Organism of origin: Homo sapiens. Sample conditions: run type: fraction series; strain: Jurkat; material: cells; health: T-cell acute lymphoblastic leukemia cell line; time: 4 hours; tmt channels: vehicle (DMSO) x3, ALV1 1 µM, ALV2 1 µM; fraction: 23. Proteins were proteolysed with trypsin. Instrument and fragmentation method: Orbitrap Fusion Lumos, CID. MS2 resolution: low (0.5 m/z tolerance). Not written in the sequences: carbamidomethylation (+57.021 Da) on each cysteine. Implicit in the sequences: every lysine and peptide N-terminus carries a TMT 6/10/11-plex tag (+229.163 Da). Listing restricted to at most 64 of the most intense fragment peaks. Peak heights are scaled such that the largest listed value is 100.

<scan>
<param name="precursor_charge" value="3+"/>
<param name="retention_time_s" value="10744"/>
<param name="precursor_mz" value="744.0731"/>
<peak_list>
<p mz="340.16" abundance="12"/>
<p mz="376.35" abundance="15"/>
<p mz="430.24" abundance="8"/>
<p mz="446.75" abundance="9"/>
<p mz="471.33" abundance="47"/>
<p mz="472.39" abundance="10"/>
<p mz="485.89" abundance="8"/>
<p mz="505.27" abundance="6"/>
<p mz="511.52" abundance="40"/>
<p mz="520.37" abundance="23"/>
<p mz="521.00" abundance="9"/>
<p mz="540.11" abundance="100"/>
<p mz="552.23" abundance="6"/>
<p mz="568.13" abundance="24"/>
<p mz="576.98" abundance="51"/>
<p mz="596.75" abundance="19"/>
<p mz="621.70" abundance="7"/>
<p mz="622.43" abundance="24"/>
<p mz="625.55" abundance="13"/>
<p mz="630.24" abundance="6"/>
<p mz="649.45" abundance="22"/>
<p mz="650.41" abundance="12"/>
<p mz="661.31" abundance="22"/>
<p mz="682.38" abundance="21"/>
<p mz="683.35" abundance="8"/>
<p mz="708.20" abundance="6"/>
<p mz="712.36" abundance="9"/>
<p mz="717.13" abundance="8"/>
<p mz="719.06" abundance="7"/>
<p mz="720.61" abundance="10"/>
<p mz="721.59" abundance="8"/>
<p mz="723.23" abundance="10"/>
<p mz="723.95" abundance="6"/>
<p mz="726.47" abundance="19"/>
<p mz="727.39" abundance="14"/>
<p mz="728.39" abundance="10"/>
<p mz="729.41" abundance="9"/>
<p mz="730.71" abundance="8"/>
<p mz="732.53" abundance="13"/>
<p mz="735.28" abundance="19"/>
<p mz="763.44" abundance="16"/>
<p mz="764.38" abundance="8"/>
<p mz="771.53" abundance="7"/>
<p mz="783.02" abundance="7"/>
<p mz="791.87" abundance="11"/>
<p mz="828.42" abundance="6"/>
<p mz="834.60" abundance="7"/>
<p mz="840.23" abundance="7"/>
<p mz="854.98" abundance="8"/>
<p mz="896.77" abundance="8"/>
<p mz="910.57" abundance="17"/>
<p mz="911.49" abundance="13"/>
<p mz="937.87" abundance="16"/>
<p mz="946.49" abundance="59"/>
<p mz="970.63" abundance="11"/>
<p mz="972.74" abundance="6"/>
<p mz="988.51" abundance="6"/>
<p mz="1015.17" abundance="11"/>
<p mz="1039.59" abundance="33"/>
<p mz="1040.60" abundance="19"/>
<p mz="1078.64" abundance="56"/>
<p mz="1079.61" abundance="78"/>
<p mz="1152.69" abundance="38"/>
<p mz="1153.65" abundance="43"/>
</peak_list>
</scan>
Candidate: LQPPSGTELPAFNPIVHPS
Confidence in the match: 99%
Monoisotopic mass: 2229.1997 Da
Explained intensity: 49%
Bonds covered: 9 of 18
Measured neutral mass: 2229.197 Da
Residues whose order the peaks leave open: L1-Q2, P3-E8, A11-F12, H17-S19
Peak assignments: y(3) (340.16), b(2) (471.33), b(2) isotope (472.39), y(10)++ (540.11), y(5) (552.23), b(9)++ (576.98), y(11)++ (596.75), b(10)++ (625.55), y(6) (649.45), y(6) isotope (650.41), y(12)++ or b(11)++ (661.31), y(7) (763.44), y(7) isotope (764.38), b(14)++ (840.23), b(15)++ (896.77), b(7) or y(8) (910.57), b(16)++ (946.49), b(8) (1039.59), b(8) isotope (1040.60), y(10) (1078.64), b(9) (1152.69)